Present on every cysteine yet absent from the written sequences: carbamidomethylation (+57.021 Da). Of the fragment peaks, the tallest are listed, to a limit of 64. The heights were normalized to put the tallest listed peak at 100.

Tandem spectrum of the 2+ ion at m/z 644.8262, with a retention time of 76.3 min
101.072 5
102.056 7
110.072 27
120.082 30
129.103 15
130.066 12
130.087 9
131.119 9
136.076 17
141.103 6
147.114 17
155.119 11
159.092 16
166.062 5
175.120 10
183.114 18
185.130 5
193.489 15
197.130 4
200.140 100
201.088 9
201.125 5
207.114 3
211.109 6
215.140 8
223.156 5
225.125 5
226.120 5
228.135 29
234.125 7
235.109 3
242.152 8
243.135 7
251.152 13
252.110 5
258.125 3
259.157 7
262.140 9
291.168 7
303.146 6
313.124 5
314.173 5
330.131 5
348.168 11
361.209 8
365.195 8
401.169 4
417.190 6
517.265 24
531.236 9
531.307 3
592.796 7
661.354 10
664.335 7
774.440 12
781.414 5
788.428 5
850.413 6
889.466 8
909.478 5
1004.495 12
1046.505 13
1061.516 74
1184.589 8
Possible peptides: {"NLGN(+0.98)DLSNVVDK": 0.99}
Chemical formula: C53H89N15O22
Error: +5.6 ppm
Taxon: Homo sapiens
Observed mass: 1287.638 Da
Ions assigned:
101.072 5 n/a
102.056 7 n/a
110.072 27 n/a
120.082 30 n/a
129.103 15 y1-H2O+
130.066 12 n/a
130.087 9 y1-NH3+
131.119 9 n/a
136.076 17 n/a
141.103 6 n/a
147.114 17 y1+
155.119 11 n/a
159.092 16 n/a
166.062 5 n/a
175.120 10 n/a
183.114 18 n/a
185.130 5 n/a
193.489 15 n/a
197.130 4 n/a
200.140 100 a2+
201.088 9 n/a
201.125 5 n/a
207.114 3 n/a
211.109 6 b2-NH3+
215.140 8 n/a
223.156 5 n/a
225.125 5 n/a
226.120 5 n/a
228.135 29 b2+
234.125 7 n/a
235.109 3 n/a
242.152 8 n/a
243.135 7 n/a
251.152 13 n/a
252.110 5 n/a
258.125 3 n/a
259.157 7 n/a
262.140 9 y2+
291.168 7 n/a
303.146 6 n/a
313.124 5 n/a
314.173 5 int(VVD)
330.131 5 n/a
348.168 11 n/a
361.209 8 y3+
365.195 8 n/a
401.169 4 int(LGN(+0.98)D)
417.190 6 n/a
517.265 24 n/a
531.236 9 n/a
531.307 3 n/a
592.796 7 n/a
661.354 10 y6+
664.335 7 n/a
774.440 12 y7+
781.414 5 n/a
788.428 5 n/a
850.413 6 n/a
889.466 8 y8+
909.478 5 n/a
1004.495 12 y9+
1046.505 13 n/a
1061.516 74 y10+
1184.589 8 n/a

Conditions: Biological source: Homo sapiens. Conditions of this sample: material: saliva; clinical group: healthy. Fragmentation method: HCD.